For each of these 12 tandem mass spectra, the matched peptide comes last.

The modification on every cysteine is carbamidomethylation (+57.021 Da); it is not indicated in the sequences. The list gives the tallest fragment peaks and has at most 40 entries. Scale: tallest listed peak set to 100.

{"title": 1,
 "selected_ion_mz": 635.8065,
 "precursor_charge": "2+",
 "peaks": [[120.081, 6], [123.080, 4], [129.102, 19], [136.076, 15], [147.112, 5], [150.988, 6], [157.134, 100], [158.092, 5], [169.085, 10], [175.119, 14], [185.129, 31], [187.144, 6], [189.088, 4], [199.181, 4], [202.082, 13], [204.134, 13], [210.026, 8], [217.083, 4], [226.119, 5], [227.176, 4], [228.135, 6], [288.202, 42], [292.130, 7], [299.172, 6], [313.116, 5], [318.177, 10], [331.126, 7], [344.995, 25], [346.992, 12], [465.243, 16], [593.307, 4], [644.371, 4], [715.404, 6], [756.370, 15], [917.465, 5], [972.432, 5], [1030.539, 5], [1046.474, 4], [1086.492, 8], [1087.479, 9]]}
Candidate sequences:
* AINSEYQFNGK - high
Fragment ions:
y1: 147.112
y2: 204.134
y3: 318.177
y4: 465.243
y5: 593.307
y6: 756.370
y8: 972.432
y9: 1086.492
b2: 185.129
b3: 299.172
y1-H2O: 129.102
a2: 157.134
SE-CO internal: 189.088
NS internal: 202.082
SE internal: 217.083
IN internal: 228.135
YQ internal: 292.130
NSE-H2O internal: 313.116
NSE internal: 331.126
imm F: 120.081
imm Y: 136.076

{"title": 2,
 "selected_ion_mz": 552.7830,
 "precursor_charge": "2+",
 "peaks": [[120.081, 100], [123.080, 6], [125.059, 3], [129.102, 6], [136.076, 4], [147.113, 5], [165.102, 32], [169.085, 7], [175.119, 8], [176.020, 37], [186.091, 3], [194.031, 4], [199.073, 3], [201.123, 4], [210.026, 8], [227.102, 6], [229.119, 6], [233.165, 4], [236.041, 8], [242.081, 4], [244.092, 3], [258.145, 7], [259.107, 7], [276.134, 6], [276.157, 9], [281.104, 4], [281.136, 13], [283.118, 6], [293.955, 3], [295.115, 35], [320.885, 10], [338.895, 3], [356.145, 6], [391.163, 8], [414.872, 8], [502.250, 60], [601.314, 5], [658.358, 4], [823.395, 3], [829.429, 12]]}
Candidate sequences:
* FQDIVPEEK - high
Fragment ions:
y1: 147.113
y2: 276.157
y4: 502.250
y5: 601.314
y7: 829.429
b2: 276.134
b3: 391.163
y1-H2O: 129.102
y2-H2O: 258.145
b2-NH3: 259.107
DI-CO internal: 201.123
PE internal: 227.102
DI internal: 229.119
QD internal: 244.092
PEE internal: 356.145
imm F: 120.081

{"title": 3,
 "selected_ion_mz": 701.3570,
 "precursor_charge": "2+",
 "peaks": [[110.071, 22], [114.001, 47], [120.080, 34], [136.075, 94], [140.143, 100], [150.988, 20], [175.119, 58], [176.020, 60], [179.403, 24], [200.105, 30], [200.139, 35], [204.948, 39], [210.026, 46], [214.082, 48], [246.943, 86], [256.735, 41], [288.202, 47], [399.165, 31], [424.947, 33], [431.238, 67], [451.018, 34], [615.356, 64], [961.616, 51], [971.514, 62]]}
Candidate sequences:
* SGSAQDLQAIAQGR - fairly high
Fragment ions:
y1: 175.119
y4: 431.238
y6: 615.356
y9: 971.514
b3-H2O: 214.082

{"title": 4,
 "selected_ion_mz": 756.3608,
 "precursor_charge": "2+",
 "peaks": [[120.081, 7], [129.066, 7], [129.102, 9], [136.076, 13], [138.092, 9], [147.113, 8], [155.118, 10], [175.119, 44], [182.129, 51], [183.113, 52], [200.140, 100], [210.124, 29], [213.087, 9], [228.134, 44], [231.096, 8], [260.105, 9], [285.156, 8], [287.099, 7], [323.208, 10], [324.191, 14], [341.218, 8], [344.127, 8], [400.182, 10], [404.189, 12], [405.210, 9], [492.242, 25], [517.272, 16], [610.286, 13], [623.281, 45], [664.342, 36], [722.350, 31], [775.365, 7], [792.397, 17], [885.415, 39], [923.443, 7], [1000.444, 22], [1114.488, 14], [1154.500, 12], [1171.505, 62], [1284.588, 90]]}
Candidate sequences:
* QVLGNDYVMSTER - high
Fragment ions:
y1: 175.119
y3: 405.210
y4: 492.242
y5: 623.281
y6: 722.350
y7: 885.415
y8: 1000.444
y9: 1114.488
y10: 1171.505
y11: 1284.588
b2: 228.134
b3: 341.218
b2-H2O: 210.124
b3-H2O: 323.208
b3-NH3: 324.191
b6-NH3: 610.286
a2: 200.140
TE-H2O internal: 213.087
TE internal: 231.096
LGN internal: 285.156
GND internal: 287.099
LGND internal: 400.182
imm Y: 136.076

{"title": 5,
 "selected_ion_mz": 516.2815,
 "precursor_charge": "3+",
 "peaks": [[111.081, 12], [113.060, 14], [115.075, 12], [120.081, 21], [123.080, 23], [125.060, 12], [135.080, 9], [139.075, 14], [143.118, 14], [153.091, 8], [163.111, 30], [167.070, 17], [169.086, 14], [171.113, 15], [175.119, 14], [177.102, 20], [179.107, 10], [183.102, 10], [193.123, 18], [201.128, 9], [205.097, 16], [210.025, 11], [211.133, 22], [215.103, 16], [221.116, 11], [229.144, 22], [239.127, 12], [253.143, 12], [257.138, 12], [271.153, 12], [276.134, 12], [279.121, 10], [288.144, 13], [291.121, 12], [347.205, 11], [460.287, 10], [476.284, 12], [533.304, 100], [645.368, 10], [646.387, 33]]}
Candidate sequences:
* GFAVVAEEVGQLATR - fairly high
Fragment ions:
y1: 175.119
y3: 347.205
y4: 460.287
y6: 645.368
b2: 205.097
b3: 276.134
a2: 177.102
imm F: 120.081

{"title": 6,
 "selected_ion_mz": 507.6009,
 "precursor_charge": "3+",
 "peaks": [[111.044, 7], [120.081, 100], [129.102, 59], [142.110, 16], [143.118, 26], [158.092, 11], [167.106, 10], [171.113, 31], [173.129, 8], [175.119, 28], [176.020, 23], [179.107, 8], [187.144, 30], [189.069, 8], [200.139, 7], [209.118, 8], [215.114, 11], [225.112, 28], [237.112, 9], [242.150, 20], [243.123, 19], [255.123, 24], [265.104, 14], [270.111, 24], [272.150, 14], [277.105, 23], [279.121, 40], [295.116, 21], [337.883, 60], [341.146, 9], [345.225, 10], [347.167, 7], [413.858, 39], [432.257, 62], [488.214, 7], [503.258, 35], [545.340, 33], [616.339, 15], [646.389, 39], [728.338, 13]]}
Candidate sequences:
* MGAKPGDAFTISLGR - high
Fragment ions:
y1: 175.119
y3: 345.225
y4: 432.257
y5: 545.340
y6: 646.389
b2: 189.069
b8: 728.338
y1-NH3: 158.092
y2-NH3: 215.114
PGDA internal: 341.146
PGDAF internal: 488.214
imm F: 120.081

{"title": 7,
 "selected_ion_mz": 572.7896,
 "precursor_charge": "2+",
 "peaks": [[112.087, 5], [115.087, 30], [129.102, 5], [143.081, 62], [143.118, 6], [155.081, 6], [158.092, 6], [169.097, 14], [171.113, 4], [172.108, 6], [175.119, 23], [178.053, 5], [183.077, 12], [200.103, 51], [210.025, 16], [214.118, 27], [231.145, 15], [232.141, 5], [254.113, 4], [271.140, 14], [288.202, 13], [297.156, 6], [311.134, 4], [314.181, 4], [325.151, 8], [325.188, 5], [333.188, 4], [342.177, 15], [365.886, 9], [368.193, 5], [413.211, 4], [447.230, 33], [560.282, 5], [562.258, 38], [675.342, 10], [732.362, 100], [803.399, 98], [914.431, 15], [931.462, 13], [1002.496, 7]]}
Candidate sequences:
* AAAQAGIDNTGR - high
Fragment ions:
y1: 175.119
y2: 232.141
y3: 333.188
y4: 447.230
y5: 562.258
y6: 675.342
y7: 732.362
y8: 803.399
y9: 931.462
y10: 1002.496
b2: 143.081
b3: 214.118
b4: 342.177
b5: 413.211
y1-NH3: 158.092
y9-NH3: 914.431
b4-NH3: 325.151
a2: 115.087
a4: 314.181
GI-CO internal: 143.118
GI internal: 171.113
AQ-CO internal: 172.108
AQ internal: 200.103
AAQ internal: 271.140
imm R-NH3: 112.087

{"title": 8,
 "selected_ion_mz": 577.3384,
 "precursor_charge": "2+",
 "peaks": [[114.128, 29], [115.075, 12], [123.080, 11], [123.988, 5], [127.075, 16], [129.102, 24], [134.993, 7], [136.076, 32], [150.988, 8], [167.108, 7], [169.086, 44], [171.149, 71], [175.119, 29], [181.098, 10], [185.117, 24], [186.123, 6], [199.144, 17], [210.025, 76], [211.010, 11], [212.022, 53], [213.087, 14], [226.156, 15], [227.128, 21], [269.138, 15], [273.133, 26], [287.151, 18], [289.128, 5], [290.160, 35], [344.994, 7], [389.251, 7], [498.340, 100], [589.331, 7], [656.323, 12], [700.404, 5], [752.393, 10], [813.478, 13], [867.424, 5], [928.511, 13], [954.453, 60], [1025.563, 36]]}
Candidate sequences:
* KPDLSDPILR - fairly high
Fragment ions:
y1: 175.119
y4: 498.340
y6: 700.404
y7: 813.478
y8: 928.511
y9: 1025.563
b2: 226.156
b6: 656.323

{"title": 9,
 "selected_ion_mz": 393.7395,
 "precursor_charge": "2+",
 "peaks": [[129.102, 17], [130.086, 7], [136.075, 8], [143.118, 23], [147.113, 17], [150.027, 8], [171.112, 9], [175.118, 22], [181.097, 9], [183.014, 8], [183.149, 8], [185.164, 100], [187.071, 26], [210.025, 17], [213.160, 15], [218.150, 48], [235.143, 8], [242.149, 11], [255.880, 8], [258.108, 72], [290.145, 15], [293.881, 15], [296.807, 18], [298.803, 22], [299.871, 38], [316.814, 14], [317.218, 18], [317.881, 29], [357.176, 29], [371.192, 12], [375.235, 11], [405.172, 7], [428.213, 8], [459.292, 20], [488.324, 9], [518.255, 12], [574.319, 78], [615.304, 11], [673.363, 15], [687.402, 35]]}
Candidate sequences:
* VLDAAVAK - high
Fragment ions:
y1: 147.113
y2: 218.150
y3: 317.218
y5: 459.292
y6: 574.319
y7: 687.402
b2: 213.160
y1-H2O: 129.102
y1-NH3: 130.086
a2: 185.164
AAV internal: 242.149
DAA internal: 258.108
DAAV internal: 357.176
LDAA internal: 371.192

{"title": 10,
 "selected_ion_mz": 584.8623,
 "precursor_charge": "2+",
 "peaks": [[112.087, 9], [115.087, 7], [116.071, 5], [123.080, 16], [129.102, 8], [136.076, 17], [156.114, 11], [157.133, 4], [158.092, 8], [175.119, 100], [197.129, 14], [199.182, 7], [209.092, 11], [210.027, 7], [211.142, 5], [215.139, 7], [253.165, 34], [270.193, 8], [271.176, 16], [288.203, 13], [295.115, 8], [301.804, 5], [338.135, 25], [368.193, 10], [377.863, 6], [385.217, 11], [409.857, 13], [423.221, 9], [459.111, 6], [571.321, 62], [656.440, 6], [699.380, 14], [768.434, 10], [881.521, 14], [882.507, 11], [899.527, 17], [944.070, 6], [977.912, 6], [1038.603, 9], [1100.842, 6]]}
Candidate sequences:
* LRDQAIAIIR - high
Fragment ions:
y1: 175.119
y2: 288.203
y6: 656.440
y8: 899.527
b2: 270.193
b3: 385.217
b7: 768.434
b8: 881.521
y1-NH3: 158.092
y2-NH3: 271.176
y8-NH3: 882.507
y9-NH3: 1038.603
b2-NH3: 253.165
b3-NH3: 368.193
imm R-NH3: 112.087

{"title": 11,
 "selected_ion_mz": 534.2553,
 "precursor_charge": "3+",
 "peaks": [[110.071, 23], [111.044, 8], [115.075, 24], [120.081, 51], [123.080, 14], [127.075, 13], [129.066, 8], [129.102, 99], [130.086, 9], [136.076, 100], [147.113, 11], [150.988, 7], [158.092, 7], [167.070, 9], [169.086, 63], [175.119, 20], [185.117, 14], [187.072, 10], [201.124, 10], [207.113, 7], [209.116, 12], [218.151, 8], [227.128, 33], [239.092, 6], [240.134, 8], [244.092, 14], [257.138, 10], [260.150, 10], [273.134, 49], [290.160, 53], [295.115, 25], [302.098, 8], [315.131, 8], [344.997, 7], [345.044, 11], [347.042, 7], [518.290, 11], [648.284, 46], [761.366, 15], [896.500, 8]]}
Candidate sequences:
* QKGESFYLDADEAK - fairly high
Fragment ions:
y1: 147.113
y2: 218.151
y6: 648.284
y7: 761.366
y1-H2O: 129.102
y1-NH3: 130.086
y2-NH3: 201.124
b2-NH3: 240.134
b2-H2O++: 120.081
DAD internal: 302.098
imm Y: 136.076

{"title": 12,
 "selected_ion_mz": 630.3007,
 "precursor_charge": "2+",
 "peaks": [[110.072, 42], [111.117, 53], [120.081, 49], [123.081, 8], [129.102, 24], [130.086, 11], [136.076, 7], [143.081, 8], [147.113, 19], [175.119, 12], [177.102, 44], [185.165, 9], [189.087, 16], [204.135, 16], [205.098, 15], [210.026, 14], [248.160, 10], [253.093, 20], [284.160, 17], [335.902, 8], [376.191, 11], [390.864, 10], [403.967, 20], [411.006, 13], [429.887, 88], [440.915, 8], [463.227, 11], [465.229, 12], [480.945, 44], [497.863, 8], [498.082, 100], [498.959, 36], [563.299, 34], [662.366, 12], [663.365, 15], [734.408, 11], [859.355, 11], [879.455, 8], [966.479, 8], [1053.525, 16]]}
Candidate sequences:
* HDGFISVQGDGK - fairly high
Fragment ions:
y1: 147.113
y2: 204.135
b2: 253.093
y1-H2O: 129.102
y1-NH3: 130.086
imm H: 110.072
imm F: 120.081

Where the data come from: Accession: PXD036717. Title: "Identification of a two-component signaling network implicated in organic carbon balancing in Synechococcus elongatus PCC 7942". The specimen is from Synechococcus elongatus PCC 7942 = FACHB-805. Digestion: trypsin. The instrument was Q Exactive. Multiply charged fragments may be listed at their singly charged m/z, since the data were charge-deconvoluted.